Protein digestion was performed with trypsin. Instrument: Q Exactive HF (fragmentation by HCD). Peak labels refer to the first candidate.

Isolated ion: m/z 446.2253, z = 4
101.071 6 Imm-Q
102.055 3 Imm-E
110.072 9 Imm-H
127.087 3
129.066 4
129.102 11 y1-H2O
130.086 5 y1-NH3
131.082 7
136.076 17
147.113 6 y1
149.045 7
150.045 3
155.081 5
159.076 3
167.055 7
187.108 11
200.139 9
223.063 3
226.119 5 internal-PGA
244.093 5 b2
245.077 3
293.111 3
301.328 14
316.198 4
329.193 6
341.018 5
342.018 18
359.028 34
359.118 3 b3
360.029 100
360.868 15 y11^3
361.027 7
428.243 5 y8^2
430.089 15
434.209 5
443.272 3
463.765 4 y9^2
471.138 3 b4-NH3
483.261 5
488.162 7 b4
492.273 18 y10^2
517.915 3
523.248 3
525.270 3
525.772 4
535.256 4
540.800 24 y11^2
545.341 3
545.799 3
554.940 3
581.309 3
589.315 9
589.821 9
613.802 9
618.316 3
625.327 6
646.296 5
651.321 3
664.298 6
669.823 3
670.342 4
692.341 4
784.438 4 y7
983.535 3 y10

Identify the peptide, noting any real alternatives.
1. DQDELTPGAAGHSRVTK (firm)

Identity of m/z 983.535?
m/z 983.535 is labelled y10, which refers to the last 10 residues (GAAGHSRVTK), charge 1+.

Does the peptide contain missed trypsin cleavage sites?
Total missed: 1 (after R14).

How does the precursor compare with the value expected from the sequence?
By calculation the m/z is 446.2249, which means an error of +1.0 ppm.